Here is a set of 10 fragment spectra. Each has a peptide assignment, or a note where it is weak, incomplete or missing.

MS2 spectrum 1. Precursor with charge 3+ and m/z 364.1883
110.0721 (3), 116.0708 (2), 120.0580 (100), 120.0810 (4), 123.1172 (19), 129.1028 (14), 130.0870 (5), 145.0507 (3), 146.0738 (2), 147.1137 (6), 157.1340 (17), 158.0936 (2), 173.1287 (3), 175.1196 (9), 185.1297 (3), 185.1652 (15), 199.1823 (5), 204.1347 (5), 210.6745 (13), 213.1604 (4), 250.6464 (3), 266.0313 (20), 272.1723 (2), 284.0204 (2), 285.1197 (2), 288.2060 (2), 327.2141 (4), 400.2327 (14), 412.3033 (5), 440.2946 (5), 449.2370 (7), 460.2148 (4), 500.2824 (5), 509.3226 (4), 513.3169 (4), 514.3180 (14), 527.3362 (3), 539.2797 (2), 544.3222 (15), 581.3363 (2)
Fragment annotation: no ion series assigned
Peptide matches: not identified

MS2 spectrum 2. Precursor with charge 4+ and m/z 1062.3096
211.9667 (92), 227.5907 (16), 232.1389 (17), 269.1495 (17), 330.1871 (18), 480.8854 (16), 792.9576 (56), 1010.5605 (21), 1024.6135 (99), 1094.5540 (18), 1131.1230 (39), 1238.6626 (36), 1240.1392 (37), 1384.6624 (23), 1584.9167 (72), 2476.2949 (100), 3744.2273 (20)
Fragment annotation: 2476.2949 is y22; 1238.6626 is y22²⁺
Peptide matches:
1. VVTYRGQLPISQEAIDDSGVDLTALVANYLQQIERNTR [60%]

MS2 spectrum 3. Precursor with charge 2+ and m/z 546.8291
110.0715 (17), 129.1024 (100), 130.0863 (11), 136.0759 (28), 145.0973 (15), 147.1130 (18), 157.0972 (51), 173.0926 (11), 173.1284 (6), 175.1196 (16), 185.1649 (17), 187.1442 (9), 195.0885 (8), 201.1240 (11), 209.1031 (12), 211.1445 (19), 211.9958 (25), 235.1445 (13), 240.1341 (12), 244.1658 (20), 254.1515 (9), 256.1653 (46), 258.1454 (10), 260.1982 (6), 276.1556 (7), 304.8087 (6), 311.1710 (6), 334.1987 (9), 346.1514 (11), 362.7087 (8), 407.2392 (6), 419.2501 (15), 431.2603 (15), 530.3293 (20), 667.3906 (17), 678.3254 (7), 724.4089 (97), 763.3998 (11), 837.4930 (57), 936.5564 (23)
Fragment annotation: no ion series assigned
Peptide matches: no peptide assigned

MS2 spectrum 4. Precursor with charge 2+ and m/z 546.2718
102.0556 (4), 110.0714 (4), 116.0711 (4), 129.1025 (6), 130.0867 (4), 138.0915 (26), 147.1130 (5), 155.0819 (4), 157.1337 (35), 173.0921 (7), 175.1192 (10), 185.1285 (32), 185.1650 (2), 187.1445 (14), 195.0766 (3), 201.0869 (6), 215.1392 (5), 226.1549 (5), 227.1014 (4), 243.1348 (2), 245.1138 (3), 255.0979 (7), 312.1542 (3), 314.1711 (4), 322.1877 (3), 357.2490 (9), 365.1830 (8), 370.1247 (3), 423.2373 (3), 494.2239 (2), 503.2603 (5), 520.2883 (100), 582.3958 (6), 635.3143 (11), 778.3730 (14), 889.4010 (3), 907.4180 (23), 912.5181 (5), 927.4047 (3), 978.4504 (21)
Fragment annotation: no ion series assigned
Peptide matches: no confident match

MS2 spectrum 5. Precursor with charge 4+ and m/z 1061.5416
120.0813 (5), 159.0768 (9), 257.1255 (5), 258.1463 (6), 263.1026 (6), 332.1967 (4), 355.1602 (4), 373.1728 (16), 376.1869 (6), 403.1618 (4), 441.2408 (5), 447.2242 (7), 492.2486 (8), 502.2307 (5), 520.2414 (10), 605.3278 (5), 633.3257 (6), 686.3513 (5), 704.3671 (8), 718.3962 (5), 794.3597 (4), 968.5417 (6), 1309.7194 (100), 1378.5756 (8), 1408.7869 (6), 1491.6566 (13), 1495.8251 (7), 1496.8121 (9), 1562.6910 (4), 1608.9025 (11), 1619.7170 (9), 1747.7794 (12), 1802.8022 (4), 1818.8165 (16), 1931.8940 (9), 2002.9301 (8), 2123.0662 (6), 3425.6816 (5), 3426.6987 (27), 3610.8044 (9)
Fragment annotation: 718.3962 is y6; 968.5417 is y8; 1309.7194 is y11; 1408.7869 is y12; 1495.8251 is y13; 1608.9025 is y14; 3426.6987 is y29; 3610.8044 is y31; 159.0768 is b2; 258.1463 is b3; 373.1728 is b4; 520.2414 is b5; 633.3257 is b6; 704.3671 is b7; 355.1602 is b4-H2O; 502.2307 is b5-H2O; 686.3513 is b7-H2O; 492.2486 is a5; 605.3278 is a6; 257.1255 is QQ internal; 263.1026 is DF internal; 332.1967 is FIA internal; 376.1869 is DFI internal; 447.2242 is DFIA internal; 120.0813 is Imm-F
Peptide matches:
1. TGVDFIALPC[+71.0371]NTAHVYYEEIQQALSVPMLHIVEETIK [90%]

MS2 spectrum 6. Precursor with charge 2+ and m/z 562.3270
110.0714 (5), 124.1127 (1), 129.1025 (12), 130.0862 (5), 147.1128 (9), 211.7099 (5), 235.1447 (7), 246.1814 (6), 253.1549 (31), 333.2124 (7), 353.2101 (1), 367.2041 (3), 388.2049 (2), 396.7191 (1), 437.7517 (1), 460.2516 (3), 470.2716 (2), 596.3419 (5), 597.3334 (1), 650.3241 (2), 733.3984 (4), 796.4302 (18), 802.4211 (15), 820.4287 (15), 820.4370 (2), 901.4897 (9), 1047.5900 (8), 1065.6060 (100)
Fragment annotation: no ion series assigned
Peptide matches: unidentified

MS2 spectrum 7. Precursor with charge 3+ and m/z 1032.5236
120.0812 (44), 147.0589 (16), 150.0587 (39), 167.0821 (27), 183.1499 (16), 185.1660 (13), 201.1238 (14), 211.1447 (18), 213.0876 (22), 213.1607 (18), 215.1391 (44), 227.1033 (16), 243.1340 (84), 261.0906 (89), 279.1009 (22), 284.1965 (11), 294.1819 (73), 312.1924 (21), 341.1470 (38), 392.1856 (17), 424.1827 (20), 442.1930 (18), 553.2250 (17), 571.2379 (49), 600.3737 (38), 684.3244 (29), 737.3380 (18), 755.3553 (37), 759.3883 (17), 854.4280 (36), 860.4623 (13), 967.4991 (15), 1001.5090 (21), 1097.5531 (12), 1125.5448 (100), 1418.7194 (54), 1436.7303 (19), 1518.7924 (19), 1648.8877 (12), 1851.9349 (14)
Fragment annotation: no ion series assigned
Peptide matches: no reliable match

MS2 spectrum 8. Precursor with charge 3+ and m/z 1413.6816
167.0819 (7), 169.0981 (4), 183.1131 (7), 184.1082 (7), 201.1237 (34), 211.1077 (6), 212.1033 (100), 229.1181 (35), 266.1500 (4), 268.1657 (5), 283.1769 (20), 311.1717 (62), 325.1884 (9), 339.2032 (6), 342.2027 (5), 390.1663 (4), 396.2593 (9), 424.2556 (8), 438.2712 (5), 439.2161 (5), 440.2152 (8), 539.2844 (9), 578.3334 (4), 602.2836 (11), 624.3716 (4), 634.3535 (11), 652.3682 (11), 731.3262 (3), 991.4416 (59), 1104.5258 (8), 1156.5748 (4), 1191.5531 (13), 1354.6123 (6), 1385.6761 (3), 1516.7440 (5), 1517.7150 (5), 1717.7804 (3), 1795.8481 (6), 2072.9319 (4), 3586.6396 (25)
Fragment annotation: 439.2161 is y3; 602.2836 is y4; 731.3262 is y5; 991.4416 is y7; 1104.5258 is y8; 1191.5531 is y9; 1354.6123 is y10; 229.1181 is b2; 342.2027 is b3; 652.3682 is b6; 211.1077 is b2-H2O; 634.3535 is b6-H2O; 201.1237 is a2; 624.3716 is a6; 268.1657 is VPA internal; 311.1717 is PNV internal; 325.1884 is LPN internal; 339.2032 is PAVA internal; 390.1663 is PYE internal; 424.2556 is VLPN internal; 438.2712 is PAVAV internal; 440.2152 is YLY internal; 578.3334 is PNVPAV internal
Peptide matches:
1. EVLPNVPAVAVFDTAFHQTMPEQSYLYSLPYEYYEK [90%]
PTMs: none
Monoisotopic mass: 4238.0235 Da

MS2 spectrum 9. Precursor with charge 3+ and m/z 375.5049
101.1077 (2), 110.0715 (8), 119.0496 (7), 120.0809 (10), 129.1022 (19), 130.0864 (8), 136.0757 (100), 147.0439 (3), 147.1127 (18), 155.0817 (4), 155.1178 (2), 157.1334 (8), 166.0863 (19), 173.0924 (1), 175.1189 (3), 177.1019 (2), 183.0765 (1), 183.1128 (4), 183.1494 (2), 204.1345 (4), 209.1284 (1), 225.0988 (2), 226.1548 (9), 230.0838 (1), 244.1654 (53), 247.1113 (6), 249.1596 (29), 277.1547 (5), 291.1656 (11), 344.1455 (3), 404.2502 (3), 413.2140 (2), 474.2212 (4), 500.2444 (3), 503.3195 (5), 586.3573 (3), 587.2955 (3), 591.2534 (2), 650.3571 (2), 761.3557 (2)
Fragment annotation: 147.1127 is y1; 413.2140 is y3; 500.2444 is y4; 761.3557 is y7; 129.1022 is y1-H2O; 130.0864 is y1-NH3; 183.0765 is b2-H2O; 173.0924 is a2; 225.0988 is SH internal; 101.1077 is Imm-K; 110.0715 is Imm-H; 120.0809 is Imm-F; 136.0757 is Imm-Y
Peptide matches:
1. EAYGGFSHEK [80%]

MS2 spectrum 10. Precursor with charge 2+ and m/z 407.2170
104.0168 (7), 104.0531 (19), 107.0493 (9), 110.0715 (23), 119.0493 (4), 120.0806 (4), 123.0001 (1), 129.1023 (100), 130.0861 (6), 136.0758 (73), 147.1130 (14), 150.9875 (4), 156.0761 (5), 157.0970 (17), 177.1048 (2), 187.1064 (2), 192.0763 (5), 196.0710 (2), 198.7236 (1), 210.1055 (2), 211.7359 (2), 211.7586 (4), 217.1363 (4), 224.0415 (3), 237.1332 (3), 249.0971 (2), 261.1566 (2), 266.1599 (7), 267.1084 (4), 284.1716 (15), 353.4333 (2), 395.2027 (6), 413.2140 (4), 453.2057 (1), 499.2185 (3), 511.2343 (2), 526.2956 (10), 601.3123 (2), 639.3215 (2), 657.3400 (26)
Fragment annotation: 147.1130 is y1; 284.1716 is y2; 413.2140 is y3; 526.2956 is y4; 657.3400 is y5; 157.0970 is b2; 130.0861 is y1-NH3; 266.1599 is y2-H2O; 395.2027 is y3-H2O; 639.3215 is y5-H2O; 129.1023 is a2; 249.0971 is EH-H2O internal; 267.1084 is EH internal; 511.2343 is MIEH internal; 104.0531 is Imm-M; 110.0715 is Imm-H
Peptide matches:
1. GVMIEHK [95%]
PTMs: none
Monoisotopic mass: 812.4215 Da

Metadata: organism=Bacillus subtilis subsp. subtilis str. 168. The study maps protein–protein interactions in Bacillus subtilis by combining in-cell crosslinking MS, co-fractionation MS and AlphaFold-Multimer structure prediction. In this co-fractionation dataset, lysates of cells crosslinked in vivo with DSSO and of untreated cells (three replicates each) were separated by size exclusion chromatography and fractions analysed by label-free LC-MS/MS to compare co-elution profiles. Peptides were generated by digestion with trypsin. The data come from Q Exactive.